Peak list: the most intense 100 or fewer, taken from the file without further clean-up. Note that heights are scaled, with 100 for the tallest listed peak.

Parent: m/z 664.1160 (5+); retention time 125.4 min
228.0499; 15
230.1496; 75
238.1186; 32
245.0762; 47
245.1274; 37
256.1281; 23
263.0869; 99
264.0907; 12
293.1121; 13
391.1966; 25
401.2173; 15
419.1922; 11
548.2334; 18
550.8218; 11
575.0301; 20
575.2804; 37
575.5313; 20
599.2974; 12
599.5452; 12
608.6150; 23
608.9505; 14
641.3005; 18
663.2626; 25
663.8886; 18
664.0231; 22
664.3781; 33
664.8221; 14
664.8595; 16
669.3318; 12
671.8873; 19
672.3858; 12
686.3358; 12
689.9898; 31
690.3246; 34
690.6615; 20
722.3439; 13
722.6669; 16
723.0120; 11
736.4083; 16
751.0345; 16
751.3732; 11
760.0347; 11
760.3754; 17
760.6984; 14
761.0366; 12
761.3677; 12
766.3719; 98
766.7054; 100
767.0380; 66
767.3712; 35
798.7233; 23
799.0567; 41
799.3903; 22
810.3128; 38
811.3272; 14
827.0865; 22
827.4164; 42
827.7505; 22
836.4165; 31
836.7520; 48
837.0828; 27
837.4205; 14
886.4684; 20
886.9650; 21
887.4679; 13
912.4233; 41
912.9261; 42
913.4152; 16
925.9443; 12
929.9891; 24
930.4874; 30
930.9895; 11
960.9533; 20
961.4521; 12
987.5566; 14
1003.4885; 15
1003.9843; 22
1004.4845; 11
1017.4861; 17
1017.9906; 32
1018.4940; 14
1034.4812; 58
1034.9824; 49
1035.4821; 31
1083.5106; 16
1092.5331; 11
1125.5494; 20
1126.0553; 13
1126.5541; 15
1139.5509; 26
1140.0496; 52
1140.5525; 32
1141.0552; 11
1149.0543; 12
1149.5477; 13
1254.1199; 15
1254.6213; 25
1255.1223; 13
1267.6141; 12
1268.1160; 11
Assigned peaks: y2 +DE 263.0869, y7 810.3128, b2 +TK 230.1496, b20^2 1149.0543, b20^3 766.3719, b21^3 +P 798.7233, b22^2 +L 1254.1199, b22^3 836.4165, y2-18 245.0762, b8-17 912.4233, b20-18^2 1140.0496, int PTG-18 238.1186, int PTG 256.1281, int PTGY 419.1922, int PTGYE 548.2334, int PTGYED 663.2626, y2 13C 264.0907, b20^3 13C 766.7054, b20^3 13C2 767.0380, b20^3 13C3 767.3712, b21^3 13C 799.0567, b21^3 13C2 799.3903, b22^3 13C 836.7520, b22^3 13C2 837.0828, b22^3 13C3 837.4205, b20-18^2 13C 1140.5525, b20-18^2 13C2 1141.0552, b20^2 13C 1149.5477, b22^2 13C 1254.6213, b22^2 13C2 1255.1223
Proposed peptides:
1) TKPFPWGDGNHTLFHNPHVNPLPTGYEDE - probable
Theoretical neutral mass: 3315.5374 Da
Mass error: +1.9 ppm
Matched intensity: 44%
Backbone bonds with an ion: 5 of 28
Precursor neutral mass: 3315.544 Da
Order taken from the database: T1-K2, P3-N20, P23-E27, D28-E29

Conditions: Species listed for the study: Homo sapiens and Mus musculus. Digestion protease: trypsin. What were the spectra measured on? Q Exactive.